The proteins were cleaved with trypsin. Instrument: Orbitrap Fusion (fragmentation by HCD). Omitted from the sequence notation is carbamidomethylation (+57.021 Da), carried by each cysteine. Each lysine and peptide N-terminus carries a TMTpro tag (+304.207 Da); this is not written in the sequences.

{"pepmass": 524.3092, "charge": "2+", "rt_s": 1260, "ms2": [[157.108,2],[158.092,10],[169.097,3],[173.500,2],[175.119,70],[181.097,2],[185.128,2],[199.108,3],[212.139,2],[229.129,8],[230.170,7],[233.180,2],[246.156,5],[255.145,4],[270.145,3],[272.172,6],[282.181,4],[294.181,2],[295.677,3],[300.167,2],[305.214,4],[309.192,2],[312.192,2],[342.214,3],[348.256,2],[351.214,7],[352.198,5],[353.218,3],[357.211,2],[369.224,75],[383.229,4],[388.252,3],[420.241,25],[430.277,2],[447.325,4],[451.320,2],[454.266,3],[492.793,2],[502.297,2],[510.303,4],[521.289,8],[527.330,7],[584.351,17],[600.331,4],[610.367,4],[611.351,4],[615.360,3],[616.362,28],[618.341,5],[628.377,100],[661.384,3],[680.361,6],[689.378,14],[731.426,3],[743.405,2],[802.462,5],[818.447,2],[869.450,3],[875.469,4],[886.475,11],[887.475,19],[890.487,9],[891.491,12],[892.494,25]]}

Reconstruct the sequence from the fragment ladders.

The precursor appears at m/z 524.3092 with charge 2+; its neutral mass is 1046.604 Da.

y series read C-terminus first; origin at water plus a proton (19.018):
y1 175.119: +156.101 = R
y2 246.156: +71.037 = A
y4 430.277: +184.121 = a gap that could be A + L/I
y5 527.330: +97.053 = P
y6 628.377: +101.047 = T
Beyond the last y ion, up to the whole peptide (MH+): 419.23 = D with the terminal +304.21

Here is the b series, read from the N-terminus and starting from a proton (1.007):
b1 420.241: +419.234 = D with the terminal +304.21
b2 521.289: +101.048 = T
b3 618.341: +97.052 = P
b4 689.378: +71.037 = A
b5 802.462: +113.084 = L/I
From the last b ion to the whole peptide (MH+ - H2O): 227.14 = a gap that could be A + R, or L/I + N, or Q + V

Match = DTPALAR, mass (calc.) = 1046.604 Da. The masses do not tell L from I, so that choice is not read from the ladders.

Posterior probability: 0.99
Fragment annotation: 157.11 = y1-H2O, 158.09 = y1-NH3, 169.10 = int. PA, 175.12 = y1, 181.10 = int. TP-H2O, 185.13 = int. AL, 199.11 = int. TP, 229.13 = y2-NH3, 246.16 = y2, 270.15 = int. TPA, 282.18 = int. PAL, 305.21 = whole tag, 342.21 = y3-NH3, 353.22 = int. PALA, 383.23 = int. TPAL, 420.24 = b1, 430.28 = y4, 510.30 = y5-NH3, 521.29 = b2, 527.33 = y5, 600.33 = b3-H2O, 610.37 = y6-H2O, 611.35 = y6-NH3, 618.34 = b3, 628.38 = y6, 661.38 = a4, 689.38 = b4, 802.46 = b5